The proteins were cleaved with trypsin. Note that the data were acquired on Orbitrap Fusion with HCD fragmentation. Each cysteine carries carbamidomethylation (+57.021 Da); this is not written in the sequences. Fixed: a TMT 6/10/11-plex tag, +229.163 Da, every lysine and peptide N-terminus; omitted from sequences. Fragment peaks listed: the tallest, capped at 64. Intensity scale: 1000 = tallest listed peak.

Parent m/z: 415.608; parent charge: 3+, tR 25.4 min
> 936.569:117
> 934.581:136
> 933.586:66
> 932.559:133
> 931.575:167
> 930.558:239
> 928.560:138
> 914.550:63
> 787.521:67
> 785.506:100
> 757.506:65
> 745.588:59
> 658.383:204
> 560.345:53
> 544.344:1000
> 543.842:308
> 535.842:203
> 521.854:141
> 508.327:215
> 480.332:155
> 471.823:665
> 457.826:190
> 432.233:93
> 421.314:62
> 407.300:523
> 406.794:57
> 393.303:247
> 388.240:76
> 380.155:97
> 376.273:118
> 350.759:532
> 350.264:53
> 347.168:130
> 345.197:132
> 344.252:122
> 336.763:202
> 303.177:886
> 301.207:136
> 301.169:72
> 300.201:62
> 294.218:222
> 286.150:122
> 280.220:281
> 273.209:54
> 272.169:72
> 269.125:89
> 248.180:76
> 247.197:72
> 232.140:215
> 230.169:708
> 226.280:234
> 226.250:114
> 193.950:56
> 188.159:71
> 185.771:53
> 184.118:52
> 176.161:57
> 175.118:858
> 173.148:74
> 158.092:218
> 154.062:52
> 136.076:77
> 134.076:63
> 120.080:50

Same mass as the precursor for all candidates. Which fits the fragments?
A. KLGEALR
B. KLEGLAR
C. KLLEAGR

The answer is C. Ion types: b and y; matched: 5 for A, 5 for B and 8 for C.

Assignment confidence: secure, 99%
Peak annotations: 158.092 [y1-NH3]; 175.118 [y1]; 230.169 [tag ion]; 232.140 [y2]; 286.150 [y3-NH3]; 294.218 [b1^2]; 303.177 [y3]; 350.759 [b2^2]; 407.300 [b3^2]; 471.823 [b4^2]; 658.383 [y6]